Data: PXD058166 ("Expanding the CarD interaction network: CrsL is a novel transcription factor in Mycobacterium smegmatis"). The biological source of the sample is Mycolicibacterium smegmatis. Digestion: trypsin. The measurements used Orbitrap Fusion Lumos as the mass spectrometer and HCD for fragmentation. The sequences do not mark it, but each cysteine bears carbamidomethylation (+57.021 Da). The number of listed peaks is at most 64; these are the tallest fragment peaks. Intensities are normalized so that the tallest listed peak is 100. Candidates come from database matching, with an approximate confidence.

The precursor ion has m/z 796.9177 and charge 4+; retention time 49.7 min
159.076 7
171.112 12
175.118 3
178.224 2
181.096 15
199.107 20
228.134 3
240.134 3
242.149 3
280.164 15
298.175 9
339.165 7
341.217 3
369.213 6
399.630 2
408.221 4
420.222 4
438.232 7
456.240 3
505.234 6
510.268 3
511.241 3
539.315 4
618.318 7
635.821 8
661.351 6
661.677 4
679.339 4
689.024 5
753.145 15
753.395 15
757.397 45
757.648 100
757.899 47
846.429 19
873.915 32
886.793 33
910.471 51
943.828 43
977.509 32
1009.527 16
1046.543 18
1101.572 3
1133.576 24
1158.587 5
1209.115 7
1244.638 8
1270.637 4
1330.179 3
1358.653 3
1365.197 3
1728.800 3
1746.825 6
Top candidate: SAPTVAGLATNTLKLPEYSHSTVEVLNSER (99%)
Mods: none | Calculated monoisotopic mass: 3183.6412 Da | Precursor mass error: +0.2 ppm | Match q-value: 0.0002 | Source protein: Fatty acid synthase (MSMEI_4637, I7GCU8) | Taxon: Mycolicibacterium smegmatis
Peak annotations:
b2 159.076
int VA 171.112
y1 175.118
int PT-H2O 181.096
int PT 199.107
a3 228.134
int AGL 242.149
int PTV-H2O 280.164
int PTV 298.175
b4-H2O 339.165
int VAGL 341.217
int APTV 369.213
b5-H2O 438.232
b5 456.240
y4 505.234
int PTVAGL 539.315
y5 618.318
y11++ 635.821
y12++ 679.339
y28++++ 757.397
y28++++ isotope 757.648
y28++++ 2nd isotope 757.899
y7 846.429
y15++ 873.915
y24+++ 886.793
y25+++ 910.471
y28+++ 1009.527
y9 1046.543
y19++ 1101.572
y10 1133.576
y20++ 1158.587
y21++ 1209.115
y22++ 1244.638
y11 1270.637
y25++ 1365.197
y15-H2O 1728.800
y15 1746.825